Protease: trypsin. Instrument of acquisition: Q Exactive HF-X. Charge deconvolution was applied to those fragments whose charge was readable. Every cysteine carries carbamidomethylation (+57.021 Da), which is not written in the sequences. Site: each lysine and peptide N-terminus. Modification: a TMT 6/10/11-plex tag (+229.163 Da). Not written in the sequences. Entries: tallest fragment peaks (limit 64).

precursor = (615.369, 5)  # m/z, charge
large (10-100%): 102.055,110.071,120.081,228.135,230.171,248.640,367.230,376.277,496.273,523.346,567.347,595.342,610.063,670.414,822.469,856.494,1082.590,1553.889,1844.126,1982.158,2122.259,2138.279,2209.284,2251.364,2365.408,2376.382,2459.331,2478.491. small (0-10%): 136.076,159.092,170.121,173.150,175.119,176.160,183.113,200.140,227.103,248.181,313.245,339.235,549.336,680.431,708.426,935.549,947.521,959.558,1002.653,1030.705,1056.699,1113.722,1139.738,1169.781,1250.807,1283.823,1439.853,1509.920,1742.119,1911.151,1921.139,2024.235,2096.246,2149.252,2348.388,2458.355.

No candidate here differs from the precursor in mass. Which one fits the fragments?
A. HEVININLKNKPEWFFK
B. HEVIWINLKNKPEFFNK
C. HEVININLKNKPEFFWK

A, namely HEVININLKNKPEWFFK. Ion matches (b and y): 20 for A, 8 for B and 18 for C.

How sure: firm, 99%
Ion assignments: 102.055 imm(E); 110.071 imm(H); 120.081 imm(F); 159.092 imm(W); 200.140 IN-CO internal; 227.103 PE internal; 228.135 IN internal; 230.171 tag ion; 248.640 b2^2; 339.235 a1; 367.230 b1; 376.277 y1; 496.273 b2; 523.346 y2; 567.347 a3; 595.342 b3; 670.414 y3; 680.431 a4; 708.426 b4; 822.469 b5; 856.494 y4; 935.549 b6; 1082.590 y6; 1439.853 y7; 1553.889 y8; 1911.151 y9; 2024.235 y10; 2138.279 y11; 2251.364 y12; 2348.388 y13-NH3; 2365.408 y13; 2478.491 y14